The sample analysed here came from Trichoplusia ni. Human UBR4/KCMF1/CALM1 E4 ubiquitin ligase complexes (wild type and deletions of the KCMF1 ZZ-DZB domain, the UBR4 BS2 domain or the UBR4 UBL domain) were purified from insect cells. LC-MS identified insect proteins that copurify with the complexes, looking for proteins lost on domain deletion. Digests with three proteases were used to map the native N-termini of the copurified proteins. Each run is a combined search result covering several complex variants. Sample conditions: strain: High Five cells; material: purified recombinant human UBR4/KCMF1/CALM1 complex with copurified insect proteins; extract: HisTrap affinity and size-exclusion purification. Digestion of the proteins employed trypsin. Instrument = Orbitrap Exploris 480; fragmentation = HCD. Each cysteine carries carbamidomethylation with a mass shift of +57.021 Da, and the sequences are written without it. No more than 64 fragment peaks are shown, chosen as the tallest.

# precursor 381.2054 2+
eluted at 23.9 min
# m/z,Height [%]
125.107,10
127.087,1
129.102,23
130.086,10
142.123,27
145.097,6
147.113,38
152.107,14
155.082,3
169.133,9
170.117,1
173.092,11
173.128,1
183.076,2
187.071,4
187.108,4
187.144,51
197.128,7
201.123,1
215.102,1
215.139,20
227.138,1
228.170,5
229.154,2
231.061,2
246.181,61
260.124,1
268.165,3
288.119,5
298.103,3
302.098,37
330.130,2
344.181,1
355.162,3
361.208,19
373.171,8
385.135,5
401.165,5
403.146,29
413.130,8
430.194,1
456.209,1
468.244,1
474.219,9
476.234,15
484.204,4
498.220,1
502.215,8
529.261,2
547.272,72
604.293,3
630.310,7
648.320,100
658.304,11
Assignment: LTADDVK
Confidence: 99%
Chemical formula: C32H56N8O13
Calculated monoisotopic mass: 760.3967 Da
Error: -0.6 ppm
Share of listed intensity explained: 80%
Backbone bonds with an ion: 6 of 6
Organism: Trichoplusia ni
Neutral mass: 760.396 Da
Order not shown by the fragments: none
Peak assignments: 147.113 is y1; 246.181 is y2; 361.208 is y3; 476.234 is y4; 547.272 is y5; 648.320 is y6; 215.139 is b2; 129.102 is y1-H2O; 130.086 is y1-NH3; 228.170 is y2-H2O; 229.154 is y2-NH3; 344.181 is y3-NH3; 529.261 is y5-H2O; 630.310 is y6-H2O; 197.128 is b2-H2O; 268.165 is b3-H2O; 498.220 is b5-H2O; 187.144 is a2; 145.097 is int. TA-CO; 155.082 is int. TA-H2O; 173.092 is int. TA; 187.071 is int. AD; 187.108 is int. DV-CO; 215.102 is int. DV; 231.061 is int. DD; 288.119 is int. TAD; 302.098 is int. ADD; 330.130 is int. DDV; 401.165 is int. ADDV; 403.146 is int. TADD